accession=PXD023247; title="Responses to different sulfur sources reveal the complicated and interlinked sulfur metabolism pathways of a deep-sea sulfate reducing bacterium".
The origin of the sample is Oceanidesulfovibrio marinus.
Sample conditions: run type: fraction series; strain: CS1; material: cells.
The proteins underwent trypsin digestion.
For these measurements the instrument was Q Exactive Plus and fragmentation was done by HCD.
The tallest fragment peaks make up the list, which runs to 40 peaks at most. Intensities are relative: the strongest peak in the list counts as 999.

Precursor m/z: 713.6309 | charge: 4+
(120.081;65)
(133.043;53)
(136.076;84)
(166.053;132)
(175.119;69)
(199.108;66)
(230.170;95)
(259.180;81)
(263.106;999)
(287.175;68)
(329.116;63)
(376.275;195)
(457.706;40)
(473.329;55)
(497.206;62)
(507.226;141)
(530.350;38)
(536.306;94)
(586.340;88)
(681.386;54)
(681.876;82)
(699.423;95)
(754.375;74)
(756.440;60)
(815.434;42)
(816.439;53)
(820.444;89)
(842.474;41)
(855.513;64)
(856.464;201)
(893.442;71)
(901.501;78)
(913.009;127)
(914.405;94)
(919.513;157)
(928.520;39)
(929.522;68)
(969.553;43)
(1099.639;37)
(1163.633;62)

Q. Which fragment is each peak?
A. y1 at 376.28, y2 at 536.31, y3 at 754.38, y4 at 914.41, y4^2 at 457.71, b3 at 586.34, b4 at 699.42, b11^2 at 856.46, b12^2 at 913.01, b13^2 at 969.55, immonium C(cam) at 133.04, tag ion at 230.17

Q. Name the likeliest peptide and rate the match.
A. [TMT6plex]-LNELPQDK[TMT6plex]DAEILC[Carbamidomethyl]W[Dioxidation]C[Carbamidomethyl]K[TMT6plex], probability 90%

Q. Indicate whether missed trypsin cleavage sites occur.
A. 1, on the C-terminal side of K8.

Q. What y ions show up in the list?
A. y1, y2, y3 and y4.